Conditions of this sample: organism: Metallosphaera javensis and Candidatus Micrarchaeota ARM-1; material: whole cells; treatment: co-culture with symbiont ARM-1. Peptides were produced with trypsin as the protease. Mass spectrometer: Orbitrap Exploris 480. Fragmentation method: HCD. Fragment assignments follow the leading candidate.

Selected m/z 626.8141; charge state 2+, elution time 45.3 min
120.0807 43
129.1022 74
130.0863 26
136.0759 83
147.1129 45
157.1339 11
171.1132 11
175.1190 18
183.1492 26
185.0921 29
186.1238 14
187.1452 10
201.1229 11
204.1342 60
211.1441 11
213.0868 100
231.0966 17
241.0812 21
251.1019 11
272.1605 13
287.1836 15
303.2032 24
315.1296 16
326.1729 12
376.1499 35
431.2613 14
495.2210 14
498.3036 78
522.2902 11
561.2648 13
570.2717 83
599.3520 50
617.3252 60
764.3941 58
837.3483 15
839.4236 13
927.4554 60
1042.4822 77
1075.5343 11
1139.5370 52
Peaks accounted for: 147.1129 is y1 +K, 204.1342 is y2 +G, 303.2032 is y3 +V, 431.2613 is y4 +Q, 617.3252 is y6 +GE, 764.3941 is y7 +F, 927.4554 is y8 +Y, 1042.4822 is y9 +D, 1139.5370 is y10 +P, 570.2717 is y10 2+, 211.1441 is b2 +IP, 326.1729 is b3 +D, 129.1022 is y1-H2O, 130.0863 is y1-NH3, 186.1238 is y2-H2O, 561.2648 is y10-H2O 2+, 183.1492 is a2, 185.0921 is int PD-CO, 213.0868 is int PD, 315.1296 is int GEQ, 376.1499 is int PDY, 120.0807 is F immonium, 136.0759 is Y immonium
Matches:
1) IPDYFGEQVGK (high, 99%)
PTMs: none
Molecular formula: C58H85N13O18
Calculated mass: 1251.6136 Da
Share of listed intensity explained: 76%
Bond coverage: 9 of 10
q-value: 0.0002
Precursor neutral mass: 1251.614 Da
Order taken from the database: G6-E7